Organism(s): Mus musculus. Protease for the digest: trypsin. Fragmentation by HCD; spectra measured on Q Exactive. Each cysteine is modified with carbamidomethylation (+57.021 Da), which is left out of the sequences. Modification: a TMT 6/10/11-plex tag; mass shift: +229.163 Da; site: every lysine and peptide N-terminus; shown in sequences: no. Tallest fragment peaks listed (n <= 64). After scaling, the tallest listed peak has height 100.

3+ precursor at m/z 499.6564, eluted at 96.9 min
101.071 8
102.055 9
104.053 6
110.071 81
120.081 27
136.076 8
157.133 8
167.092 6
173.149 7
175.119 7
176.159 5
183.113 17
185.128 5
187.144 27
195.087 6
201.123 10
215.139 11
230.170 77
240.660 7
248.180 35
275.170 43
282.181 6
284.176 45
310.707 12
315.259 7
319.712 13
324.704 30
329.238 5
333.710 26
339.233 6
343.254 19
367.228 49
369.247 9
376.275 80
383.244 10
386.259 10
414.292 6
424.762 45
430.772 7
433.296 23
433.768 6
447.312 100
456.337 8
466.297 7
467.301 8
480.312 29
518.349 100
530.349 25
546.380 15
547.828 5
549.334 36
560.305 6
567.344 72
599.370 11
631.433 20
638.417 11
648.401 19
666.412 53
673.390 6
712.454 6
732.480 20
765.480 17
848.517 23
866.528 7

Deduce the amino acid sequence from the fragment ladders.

A precursor at m/z 499.6564 with charge 3+ means a neutral mass of 1495.947 Da.

y-ion ladder, read starting at the C-terminus, from H2O plus a proton (19.018):
y1 376.275: +357.257 = K(+229.16)
y2 447.312: +71.037 = A
y3 518.349: +71.037 = A
y4 631.433: +113.084 = L/I
y5 732.480: +101.047 = T
How far from the last y ion to MH+? 764.47 = residues left unassigned

Take a proton (1.007) as the start and read the b series from the N-terminus:
b1 367.228: +366.221 = H with the terminal +229.16
b2 480.312: +113.084 = L/I
b3 567.344: +87.032 = S
b4 666.412: +99.068 = V
b5 765.480: +99.068 = V
b6 866.528: +101.048 = T

It matches HLSVVTLAAK, which is 1495.949 Da by calculation. The ladders do not distinguish L from I.

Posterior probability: 0.99
Peak identities:
- 110.071: imm. H
- 157.133: int(LA-CO)
- 183.113: int(LS-H2O)
- 185.128: int(LA)
- 187.144: int(TL-CO)
- 201.123: int(LS)
- 215.139: int(TL)
- 230.170: intact tag
- 240.660: b2++
- 275.170: b3-H2O++
- 284.176: b3++
- 324.704: b4-H2O++
- 333.710: b4++
- 339.233: a1+
- 367.228: b1+
- 376.275: y1+
- 383.244: b5++
- 424.762: b6-H2O++
- 433.768: b6++
- 447.312: y2+
- 480.312: b2+
- 518.349: y3+
- 549.334: b3-H2O+
- 567.344: b3+
- 631.433: y4+
- 638.417: a4+
- 648.401: b4-H2O+
- 666.412: b4+
- 732.480: y5+
- 765.480: b5+
- 848.517: b6-H2O+
- 866.528: b6+